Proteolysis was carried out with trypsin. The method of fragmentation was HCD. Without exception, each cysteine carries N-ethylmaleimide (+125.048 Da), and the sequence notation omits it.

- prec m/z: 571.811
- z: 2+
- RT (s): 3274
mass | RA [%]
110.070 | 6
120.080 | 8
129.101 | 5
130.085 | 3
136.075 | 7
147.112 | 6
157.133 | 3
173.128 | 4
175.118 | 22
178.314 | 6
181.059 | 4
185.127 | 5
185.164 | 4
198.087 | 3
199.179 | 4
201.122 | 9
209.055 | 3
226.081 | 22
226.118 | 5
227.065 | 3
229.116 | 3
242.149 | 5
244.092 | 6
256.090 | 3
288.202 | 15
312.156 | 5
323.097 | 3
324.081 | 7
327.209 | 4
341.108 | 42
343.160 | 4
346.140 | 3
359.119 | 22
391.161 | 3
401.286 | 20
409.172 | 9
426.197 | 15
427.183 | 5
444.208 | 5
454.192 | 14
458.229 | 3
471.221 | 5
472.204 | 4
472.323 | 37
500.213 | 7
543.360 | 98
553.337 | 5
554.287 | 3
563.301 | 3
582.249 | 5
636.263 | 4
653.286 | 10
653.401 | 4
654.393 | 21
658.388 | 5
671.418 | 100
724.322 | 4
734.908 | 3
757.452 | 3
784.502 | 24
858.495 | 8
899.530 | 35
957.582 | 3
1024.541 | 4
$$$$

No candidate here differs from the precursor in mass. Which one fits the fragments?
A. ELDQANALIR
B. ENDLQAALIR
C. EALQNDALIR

Choice B (ENDLQAALIR).

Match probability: 0.99
Peaks accounted for: y6 (671.418); y5 (543.360); b3-H2O (341.108); y4 (472.323); y8 (899.530); y7 (784.502); y1 (175.118); b3 (359.119); b2-H2O (226.081); y6-NH3 (654.393); y3 (401.286); y2 (288.202); b4-H2O (454.192); b6-H2O (653.286); internal DL-CO (201.122); b2 (244.092); b5-H2O (582.249); a4 (444.208); internal AL (185.127); internal NDLQ (471.221); internal LQ (242.149); b4 (472.204); internal NDL (343.160); b7-H2O (724.322); prec-NH3^2 (563.301); internal DL (229.116); internal AL-CO (157.133); b2-NH3 (227.065)